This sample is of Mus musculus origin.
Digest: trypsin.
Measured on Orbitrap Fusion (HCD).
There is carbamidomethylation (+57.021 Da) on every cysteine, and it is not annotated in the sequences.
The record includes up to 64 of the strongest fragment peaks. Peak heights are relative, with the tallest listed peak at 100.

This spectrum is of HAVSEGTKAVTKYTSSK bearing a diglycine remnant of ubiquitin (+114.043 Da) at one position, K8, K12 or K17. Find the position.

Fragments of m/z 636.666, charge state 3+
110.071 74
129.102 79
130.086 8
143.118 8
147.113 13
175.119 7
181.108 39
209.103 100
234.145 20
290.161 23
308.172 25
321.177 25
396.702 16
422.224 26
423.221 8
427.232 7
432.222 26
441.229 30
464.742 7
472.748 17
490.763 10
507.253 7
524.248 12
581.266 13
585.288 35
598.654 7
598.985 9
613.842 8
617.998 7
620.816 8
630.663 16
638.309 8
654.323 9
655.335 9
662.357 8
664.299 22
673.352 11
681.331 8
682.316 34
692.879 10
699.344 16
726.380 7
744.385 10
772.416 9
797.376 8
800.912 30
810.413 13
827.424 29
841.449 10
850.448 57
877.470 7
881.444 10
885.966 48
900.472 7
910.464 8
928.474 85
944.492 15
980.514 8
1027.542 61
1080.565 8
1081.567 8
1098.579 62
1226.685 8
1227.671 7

Evidence: y(7) at 928.474, y(8) at 1027.542 and y(9) at 1098.579. Fits K12. Does not fit K8. The assignment to K12 agrees with y(3) at 321.177, y(4) at 422.224 and y(5) at 585.288, while the assignment to K17 does not. K12 is the modified position, so the peptide reads HAVSEGTKAVTK[GG]YTSSK.

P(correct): 99%
Peaks accounted for:
imm(H)	110.071
y(1)-H2O	129.102
y(1)-NH3	130.086
y(1)	147.113
a(2)	181.108
b(2)	209.103
y(2)	234.145
b(3)-H2O	290.161
b(3)	308.172
y(3)	321.177
b(8)-H2O++	396.702
y(4)	422.224
b(9)-H2O++	432.222
b(9)++	441.229
y(7)++	464.742
b(10)++	490.763
internal TK[GG]Y	507.253
b(5)	524.248
b(6)	581.266
y(5)	585.288
y(10)++	613.842
p-H2O+++	630.663
a(7)	654.323
b(12)++	662.357
b(7)-H2O	664.299
b(7)	682.316
y(12)++	692.879
y(14)++	800.912
b(8)	810.413
y(6)	827.424
y(15)-H2O++	841.449
y(15)++	850.448
b(9)	881.444
y(16)++	885.966
y(7)-H2O	910.464
y(7)	928.474
b(10)	980.514
y(8)	1027.542
y(9)-H2O	1080.565
b(11)	1081.567
y(9)	1098.579
y(10)	1226.685